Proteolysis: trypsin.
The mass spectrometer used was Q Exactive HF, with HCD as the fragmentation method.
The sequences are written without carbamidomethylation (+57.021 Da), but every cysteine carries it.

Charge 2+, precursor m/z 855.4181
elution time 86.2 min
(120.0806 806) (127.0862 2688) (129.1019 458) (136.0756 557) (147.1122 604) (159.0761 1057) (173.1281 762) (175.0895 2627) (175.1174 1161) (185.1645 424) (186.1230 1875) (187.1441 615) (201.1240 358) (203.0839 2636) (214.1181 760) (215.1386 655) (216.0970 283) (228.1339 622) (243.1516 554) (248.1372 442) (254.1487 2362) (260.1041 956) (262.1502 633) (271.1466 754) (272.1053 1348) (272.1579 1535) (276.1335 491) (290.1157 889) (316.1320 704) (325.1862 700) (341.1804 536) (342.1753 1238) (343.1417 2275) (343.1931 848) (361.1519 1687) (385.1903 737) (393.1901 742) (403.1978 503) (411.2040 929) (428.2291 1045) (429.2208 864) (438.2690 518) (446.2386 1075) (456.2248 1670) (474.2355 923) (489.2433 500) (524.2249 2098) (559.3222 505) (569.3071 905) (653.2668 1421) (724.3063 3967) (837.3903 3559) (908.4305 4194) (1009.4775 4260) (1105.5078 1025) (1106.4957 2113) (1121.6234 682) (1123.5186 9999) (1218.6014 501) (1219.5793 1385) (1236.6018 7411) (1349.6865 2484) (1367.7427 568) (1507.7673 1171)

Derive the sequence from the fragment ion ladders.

Precursor (2+) at m/z 855.4181: neutral mass 1708.822 Da.

Start at 19.018 (water plus a proton) and follow the y series from the C-terminus:
y1 175.1174: +156.0996 = R
y2 262.1502: +87.0328 = S
y3 393.1901: +131.0399 = M
y4 524.2249: +131.0348 = M
y5 653.2668: +129.0419 = E
y6 724.3063: +71.0395 = A
y7 837.3903: +113.0840 = L/I
y8 908.4305: +71.0402 = A
y9 1009.4775: +101.0470 = T
y10 1123.5186: +114.0411 = N
y11 1236.6018: +113.0832 = L/I
y12 1349.6865: +113.0847 = L/I
y14 1507.7673: +158.0808 = a mass that would fit A + S, or G + T
Step from the last y ion to MH+: 202.06 = a mass that would fit A + M, or D + S

Starting from a proton (1.007), the b series reads from the N-terminus:
b2 203.0839: +202.0766 = a mass that would fit A + M, or D + S, or T + T
b3 260.1041: +57.0202 = G
b4 361.1519: +101.0478 = T
b5 474.2355: +113.0836 = L/I

So far the sequence reads <gap 202.0766>GTLLNTALAEMMSR, with masses in place of the unread parts. L is written for L/I.

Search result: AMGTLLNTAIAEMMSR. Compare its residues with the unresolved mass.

AM accounts for the 202.0766 gap (calc. 202.078).
The peptide's calculated mass is 1708.831 Da.

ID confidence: confident, 99%
What each peak is: int GT at 159.0761, a2+ at 175.0895, y1+ at 175.1174, int TL-CO at 187.1441, b2+ at 203.0839, int TL at 215.1386, int NT at 216.0970, int LN at 228.1339, int GTL-H2O at 254.1487, b3+ at 260.1041, y2+ at 262.1502, int MGT-H2O at 272.1053, int GTL at 272.1579, int MGT at 290.1157, b4-H2O+ at 343.1417, b4+ at 361.1519, y3+ at 393.1901, int MGTL at 403.1978, a5+ at 446.2386, b5-H2O+ at 456.2248, b5+ at 474.2355, y4+ at 524.2249, b6-H2O+ at 569.3071, y5+ at 653.2668, y6+ at 724.3063, y7+ at 837.3903, y8+ at 908.4305, y9+ at 1009.4775, y10-H2O+ at 1105.5078, y10-NH3+ at 1106.4957, y10+ at 1123.5186, y11-H2O+ at 1218.6014, y11-NH3+ at 1219.5793, y11+ at 1236.6018, y12+ at 1349.6865, y14+ at 1507.7673